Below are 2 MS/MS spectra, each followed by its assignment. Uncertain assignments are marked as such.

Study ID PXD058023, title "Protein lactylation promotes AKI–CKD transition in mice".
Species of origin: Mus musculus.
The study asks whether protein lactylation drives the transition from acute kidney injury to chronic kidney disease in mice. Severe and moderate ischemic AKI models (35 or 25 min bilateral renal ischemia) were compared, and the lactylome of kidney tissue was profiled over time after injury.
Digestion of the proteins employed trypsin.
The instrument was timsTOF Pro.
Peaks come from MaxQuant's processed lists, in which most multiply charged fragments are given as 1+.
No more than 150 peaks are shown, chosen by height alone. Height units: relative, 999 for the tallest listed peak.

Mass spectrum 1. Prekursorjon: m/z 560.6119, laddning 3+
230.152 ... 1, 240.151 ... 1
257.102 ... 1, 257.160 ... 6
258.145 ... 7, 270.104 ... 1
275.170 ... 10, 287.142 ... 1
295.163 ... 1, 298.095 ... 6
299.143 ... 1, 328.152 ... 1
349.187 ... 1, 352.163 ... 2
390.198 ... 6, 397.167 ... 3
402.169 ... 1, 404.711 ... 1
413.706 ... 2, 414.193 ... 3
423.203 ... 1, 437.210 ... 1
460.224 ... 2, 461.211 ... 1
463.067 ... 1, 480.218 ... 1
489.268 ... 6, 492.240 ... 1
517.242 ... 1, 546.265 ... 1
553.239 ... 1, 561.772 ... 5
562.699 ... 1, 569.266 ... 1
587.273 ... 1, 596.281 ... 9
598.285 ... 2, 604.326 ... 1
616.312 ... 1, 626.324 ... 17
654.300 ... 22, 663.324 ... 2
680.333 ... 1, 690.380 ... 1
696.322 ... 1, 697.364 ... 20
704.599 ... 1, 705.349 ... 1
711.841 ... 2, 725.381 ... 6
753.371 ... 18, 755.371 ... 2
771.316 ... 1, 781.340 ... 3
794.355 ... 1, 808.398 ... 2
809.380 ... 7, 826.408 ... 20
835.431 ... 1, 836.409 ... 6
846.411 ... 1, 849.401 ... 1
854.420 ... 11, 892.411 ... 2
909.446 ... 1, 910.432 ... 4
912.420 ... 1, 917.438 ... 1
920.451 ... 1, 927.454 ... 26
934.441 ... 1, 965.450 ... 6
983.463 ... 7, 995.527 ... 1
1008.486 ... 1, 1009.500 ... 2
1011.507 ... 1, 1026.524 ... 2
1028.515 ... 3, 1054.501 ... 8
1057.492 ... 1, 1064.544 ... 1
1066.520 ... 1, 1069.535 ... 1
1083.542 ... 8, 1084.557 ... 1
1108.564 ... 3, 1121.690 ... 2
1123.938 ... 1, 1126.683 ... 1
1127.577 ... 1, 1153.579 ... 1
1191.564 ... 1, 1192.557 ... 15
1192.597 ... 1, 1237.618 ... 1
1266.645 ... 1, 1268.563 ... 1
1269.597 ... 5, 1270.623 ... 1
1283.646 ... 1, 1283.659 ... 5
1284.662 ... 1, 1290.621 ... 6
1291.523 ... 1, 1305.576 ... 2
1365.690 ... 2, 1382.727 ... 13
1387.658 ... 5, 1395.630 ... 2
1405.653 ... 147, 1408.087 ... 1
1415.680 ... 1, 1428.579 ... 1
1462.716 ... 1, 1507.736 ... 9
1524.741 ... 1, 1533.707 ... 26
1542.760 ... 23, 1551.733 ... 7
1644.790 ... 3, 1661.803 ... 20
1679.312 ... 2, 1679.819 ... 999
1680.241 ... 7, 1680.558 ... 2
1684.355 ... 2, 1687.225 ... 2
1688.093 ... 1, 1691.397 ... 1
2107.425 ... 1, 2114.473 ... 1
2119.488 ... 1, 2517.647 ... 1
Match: HC[Carbamidomethyl]VK[Lactyl]GVTEAHVDQK
Match probability: 70%
Other possibilities: something unlisted 30%
Peak assignments: 257.160 [y2-H2O], 258.145 [y2-NH3], 270.104 [a2], 275.170 [y2], 298.095 [b2], 299.143 [b4++], 349.187 [y6++], 352.163 [internal HVD], 390.198 [y3], 397.167 [b3], 413.706 [y7++], 460.224 [internal C[Carbamidomethyl]VK[Lactyl]], 480.218 [internal HVDQ], 489.268 [y4], 492.240 [b8++], 517.242 [internal C[Carbamidomethyl]VK[Lactyl]G], 587.273 [b10-H2O++], 596.281 [b10++], 626.324 [y5], 654.300 [b5], 680.333 [y6-NH3], 697.364 [y6], 725.381 [a6], 753.371 [b6], 808.398 [y7-H2O], 809.380 [y7-NH3], 826.408 [y7], 836.409 [b7-H2O], 854.420 [b7], 909.446 [y8-H2O], 910.432 [y8-NH3], 927.454 [y8], 965.450 [b8-H2O], 983.463 [b8], 1009.500 [y9-NH3], 1026.524 [y9], 1054.501 [b9], 1066.520 [y10-NH3], 1083.542 [y10], 1191.564 [b10], 1266.645 [y11-NH3], 1283.659 [y11], 1284.662 [y11 13C], 1290.621 [b11], 1365.690 [y12-NH3], 1382.727 [y12], 1405.653 [b12], 1524.741 [y13-H2O], 1533.707 [b13], 1542.760 [y13], 1679.819 [prec]

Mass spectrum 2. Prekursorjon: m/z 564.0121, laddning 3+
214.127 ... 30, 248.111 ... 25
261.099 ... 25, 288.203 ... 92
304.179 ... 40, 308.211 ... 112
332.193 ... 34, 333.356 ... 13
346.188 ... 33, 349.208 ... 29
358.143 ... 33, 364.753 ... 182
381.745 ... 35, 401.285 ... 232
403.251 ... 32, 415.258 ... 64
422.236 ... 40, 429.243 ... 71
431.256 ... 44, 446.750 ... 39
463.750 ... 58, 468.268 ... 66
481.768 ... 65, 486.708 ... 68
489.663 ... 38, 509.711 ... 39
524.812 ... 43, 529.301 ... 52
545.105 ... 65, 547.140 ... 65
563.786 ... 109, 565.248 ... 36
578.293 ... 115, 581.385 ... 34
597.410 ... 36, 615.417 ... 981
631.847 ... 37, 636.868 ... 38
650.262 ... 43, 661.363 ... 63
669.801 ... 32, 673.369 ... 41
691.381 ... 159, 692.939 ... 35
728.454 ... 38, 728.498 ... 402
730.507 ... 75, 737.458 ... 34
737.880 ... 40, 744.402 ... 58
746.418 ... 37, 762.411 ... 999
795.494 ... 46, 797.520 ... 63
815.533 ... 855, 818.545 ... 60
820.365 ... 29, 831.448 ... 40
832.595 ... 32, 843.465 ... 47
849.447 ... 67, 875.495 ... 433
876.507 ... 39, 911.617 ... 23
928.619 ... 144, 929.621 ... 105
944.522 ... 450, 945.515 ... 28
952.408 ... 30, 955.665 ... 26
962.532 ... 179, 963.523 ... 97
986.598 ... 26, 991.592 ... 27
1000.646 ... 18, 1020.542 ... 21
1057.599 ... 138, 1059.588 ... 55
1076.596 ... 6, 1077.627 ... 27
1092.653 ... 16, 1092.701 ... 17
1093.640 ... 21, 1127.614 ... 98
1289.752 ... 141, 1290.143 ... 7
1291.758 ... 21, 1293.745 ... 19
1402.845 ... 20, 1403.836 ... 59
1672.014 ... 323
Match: TPLHEIALSIK[hydroxyisobutyryl]LLR
Match probability: 90%
Molecular formula: C78H136N20O21
Backbone bonds with an ion: 8 of 13
Species: Mus musculus
Residues whose order the peaks leave open: T1-E5, L13-R14
Peak assignments: 288.203 [y2], 308.211 [y4++], 346.188 [b6++], 364.753 [y5++], 401.285 [y3], 429.243 [b8-H2O++], 481.768 [b9++], 529.301 [b10-H2O++], 578.293 [b5], 597.410 [y4-H2O], 615.417 [y4], 636.868 [b11-NH3++], 661.363 [internal PLHEIA], 673.369 [b6-H2O], 691.381 [b6], 728.498 [y5], 737.458 [y12-H2O++], 744.402 [b7-H2O], 762.411 [b7], 797.520 [y6-H2O], 815.533 [y6], 875.495 [b8], 928.619 [y7], 929.621 [y7 13C], 944.522 [b9-H2O], 962.532 [b9], 1057.599 [b10-H2O], 1289.752 [b11], 1402.845 [b12]